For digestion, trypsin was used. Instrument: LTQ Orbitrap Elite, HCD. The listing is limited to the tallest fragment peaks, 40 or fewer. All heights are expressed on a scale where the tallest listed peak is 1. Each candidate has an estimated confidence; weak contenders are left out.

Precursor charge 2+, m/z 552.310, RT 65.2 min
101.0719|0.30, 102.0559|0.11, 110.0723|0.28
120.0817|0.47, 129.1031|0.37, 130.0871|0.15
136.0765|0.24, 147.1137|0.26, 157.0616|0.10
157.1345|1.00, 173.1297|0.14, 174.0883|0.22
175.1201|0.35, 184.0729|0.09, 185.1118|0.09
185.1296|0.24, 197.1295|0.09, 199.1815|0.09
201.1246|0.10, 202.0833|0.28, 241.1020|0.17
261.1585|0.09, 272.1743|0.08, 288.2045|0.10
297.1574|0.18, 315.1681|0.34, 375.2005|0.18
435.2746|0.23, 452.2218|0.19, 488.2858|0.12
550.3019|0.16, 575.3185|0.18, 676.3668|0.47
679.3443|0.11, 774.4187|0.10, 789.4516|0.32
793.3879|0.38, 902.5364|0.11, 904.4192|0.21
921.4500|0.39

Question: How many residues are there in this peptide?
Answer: Its length is 11 residues.

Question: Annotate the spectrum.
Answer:
- 147.1137: y1 +K
- 261.1585: y2 +N
- 375.2005: y4 +GG
- 488.2858: y5 +L
- 575.3185: y6 +S
- 676.3668: y7 +T
- 789.4516: y8 +I
- 902.5364: y9 +L
- 202.0833: b2 +NS
- 315.1681: b3 +L
- 129.1031: y1-18
- 130.0871: y1-17
- 184.0729: b2-18
- 297.1574: b3-18
- 174.0883: a2

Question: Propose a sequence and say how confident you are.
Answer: NSLITSLGGNK, probability 0.99
Probably co-isolated: AIQNEDFLR, 2+, precursor 553.29. Ions: y1 175.1201, b2 185.1296, y2 288.2045, y3 435.2746, y4 550.3019, y5 679.3443, y6 793.3879, y7 921.4500